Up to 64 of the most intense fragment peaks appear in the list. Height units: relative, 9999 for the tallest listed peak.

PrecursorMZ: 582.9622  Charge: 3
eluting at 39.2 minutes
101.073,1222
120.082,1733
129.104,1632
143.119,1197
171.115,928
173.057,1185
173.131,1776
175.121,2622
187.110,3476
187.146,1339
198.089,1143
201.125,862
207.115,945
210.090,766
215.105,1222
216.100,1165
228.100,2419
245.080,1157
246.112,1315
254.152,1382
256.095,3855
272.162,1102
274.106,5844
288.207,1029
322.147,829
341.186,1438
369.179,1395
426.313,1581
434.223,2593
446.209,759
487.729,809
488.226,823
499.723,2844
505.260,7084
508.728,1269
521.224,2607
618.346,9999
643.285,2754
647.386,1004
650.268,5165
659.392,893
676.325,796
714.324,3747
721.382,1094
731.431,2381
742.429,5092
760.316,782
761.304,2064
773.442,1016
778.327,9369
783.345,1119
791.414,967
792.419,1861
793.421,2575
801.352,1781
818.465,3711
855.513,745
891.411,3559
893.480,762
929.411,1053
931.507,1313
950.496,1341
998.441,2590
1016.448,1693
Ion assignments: imm Q = 101.073 | y1 = 175.121 | int. DAS-H2O = 256.095 | int. DAS = 274.106 | b5(2+) = 322.147 | y3 = 434.223 | b9-H2O(2+) = 499.723 | y4 = 505.260 | b9(2+) = 508.728 | y5 = 618.346 | b5 = 643.285 | b6 = 714.324 | y6 = 731.431 | b7-H2O = 783.345 | b7 = 801.352 | y7 = 818.465 | b8 = 929.411 | b9-H2O = 998.441 | b9 = 1016.448
Proposed sequence: RNQEDASQSILAMQR, 99%
Modifications: none
Elemental formula: C69H119N25O26S
Precursor mass error: +9.7 ppm
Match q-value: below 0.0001
Observed mass: 1745.865 Da
Residues whose order the peaks leave open: R1-D5, M13-Q14

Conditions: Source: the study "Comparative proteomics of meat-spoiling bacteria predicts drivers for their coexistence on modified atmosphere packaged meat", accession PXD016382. The sample: material: bacterial cells; medium: meat simulation medium; time: exponential growth phase. Digested with trypsin. For these measurements the instrument was Q Exactive HF-X and fragmentation was done by HCD.